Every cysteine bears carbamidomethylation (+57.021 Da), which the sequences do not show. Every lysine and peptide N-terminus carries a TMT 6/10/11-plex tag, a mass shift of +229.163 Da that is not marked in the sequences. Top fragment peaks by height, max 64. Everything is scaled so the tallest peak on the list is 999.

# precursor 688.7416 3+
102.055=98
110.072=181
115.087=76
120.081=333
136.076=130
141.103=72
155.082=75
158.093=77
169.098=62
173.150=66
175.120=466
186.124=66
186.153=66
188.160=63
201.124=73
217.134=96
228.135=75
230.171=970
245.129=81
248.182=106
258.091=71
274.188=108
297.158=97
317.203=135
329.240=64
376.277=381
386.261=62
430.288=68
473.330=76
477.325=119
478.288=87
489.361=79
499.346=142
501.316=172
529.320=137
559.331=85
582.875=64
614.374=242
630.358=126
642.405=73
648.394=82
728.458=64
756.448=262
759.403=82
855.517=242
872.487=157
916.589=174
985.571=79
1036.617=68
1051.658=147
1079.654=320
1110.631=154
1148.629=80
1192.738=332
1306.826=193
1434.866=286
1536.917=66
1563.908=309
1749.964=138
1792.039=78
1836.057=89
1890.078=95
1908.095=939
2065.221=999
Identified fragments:
175.120  y1 +R
274.188  y2 +V
501.316  y4 +LN
630.358  y5 +E
759.403  y6 +E
872.487  y7 +I
985.571  y8 +I
1148.629  y9 +Y
317.203  b1 +S
430.288  b2 +L
559.331  b3 +E
916.589  b4 +K
1079.654  b5 +Y
1192.738  b6 +I
1434.866  b8 +IE
1563.908  b9 +E
158.093  y1-NH3
1051.658  a5
102.055  imm E
136.076  imm Y
230.171  cleaved tag
Hits:
1. SLEKYIIEELNVR: 99%
Molecular formula: C88[13C]8H160N20[15N]2O27; Calculated monoisotopic mass: 2063.2032 Da; Mass error: -0.1 ppm; Cleavages seen: 11 of 12; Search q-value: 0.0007; From protein: Isoleucine--tRNA ligase, cytoplasmic (IARS1, P41252); Species: Homo sapiens; Precursor neutral mass: 2063.203 Da; Order not shown by the fragments: L10-N11

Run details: Taxonomy: Homo sapiens. Sample details: strain: iPSC line with NKX2-1 GFP and SFTPC tdTomato reporters; material: iPSC-derived alveolar epithelial type 2 cells; genotype: doxycycline-inducible KRAS G12D in AAVS1; extract: whole proteome; tmt mix: doxycycline vs vehicle. Proteolytic enzyme: trypsin. The instrument in this experiment was Q Exactive HF-X. These are deconvoluted peaks, so an ion of higher charge, the precursor included, can appear at its 1+ m/z.